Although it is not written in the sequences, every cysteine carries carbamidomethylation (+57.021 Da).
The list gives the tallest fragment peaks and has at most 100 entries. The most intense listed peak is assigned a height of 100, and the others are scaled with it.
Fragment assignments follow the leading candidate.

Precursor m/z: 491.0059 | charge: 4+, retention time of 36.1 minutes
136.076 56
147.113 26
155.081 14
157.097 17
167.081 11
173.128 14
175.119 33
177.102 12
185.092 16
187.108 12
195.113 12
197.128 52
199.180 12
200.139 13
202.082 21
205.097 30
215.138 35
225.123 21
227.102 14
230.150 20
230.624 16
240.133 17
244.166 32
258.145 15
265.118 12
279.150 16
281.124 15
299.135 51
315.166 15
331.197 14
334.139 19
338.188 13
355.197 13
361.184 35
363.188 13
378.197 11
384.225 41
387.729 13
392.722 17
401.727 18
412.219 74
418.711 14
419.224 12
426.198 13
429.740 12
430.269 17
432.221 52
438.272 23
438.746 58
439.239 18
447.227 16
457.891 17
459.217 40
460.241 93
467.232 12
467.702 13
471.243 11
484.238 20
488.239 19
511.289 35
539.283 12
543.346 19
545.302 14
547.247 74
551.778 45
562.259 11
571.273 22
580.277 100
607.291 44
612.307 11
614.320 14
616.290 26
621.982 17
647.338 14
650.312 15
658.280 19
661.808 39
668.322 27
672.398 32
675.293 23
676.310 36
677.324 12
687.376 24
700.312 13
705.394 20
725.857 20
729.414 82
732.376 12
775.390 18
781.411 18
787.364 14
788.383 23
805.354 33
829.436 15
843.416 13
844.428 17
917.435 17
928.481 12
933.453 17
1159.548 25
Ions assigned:
| m/z | ion |
|---|---|
| 136.08 | imm Y |
| 147.11 | y(1) |
| 157.10 | a(2) |
| 167.08 | b(2)-H2O |
| 185.09 | b(2) |
| 230.62 | y(4)++ |
| 258.15 | y(2)-H2O |
| 281.12 | b(3)-H2O |
| 299.14 | b(3) |
| 315.17 | internal-SNI |
| 355.20 | internal-PEK |
| 363.19 | y(3) |
| 384.23 | a(4) |
| 392.72 | b(7)-H2O++ |
| 401.73 | b(7)++ |
| 412.22 | b(4) |
| 460.24 | y(4) |
| 467.23 | y(8)++ |
| 484.24 | y(12)+++ |
| 511.29 | b(5) |
| 571.27 | y(5)-H2O |
| 580.28 | y(10)++ |
| 621.98 | y(16)+++ |
| 661.81 | y(11)++ |
| 676.31 | y(6) |
| 700.31 | internal-PEKESE |
| 725.86 | y(12)++ |
| 775.39 | y(13)++ |
| 805.35 | y(7) |
| 843.42 | b(15)++ |
| 933.45 | y(8) |
| 1159.55 | y(10) |
What it could be:
  PSNIVKYPEKESEPSEK (prob. 0.99)
PTMs: none | Chemical formula: C86H137N21O31 | Matched intensity: 38% | Protein: E3 ubiquitin-protein ligase RBBP6 (RBBP6, Q7Z6E9) | Location: 1356-1372

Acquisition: The specimen is from Homo sapiens. Sample conditions: strain: HEK293T; material: cells. The proteins were cleaved with trypsin. The fragmentation method was HCD.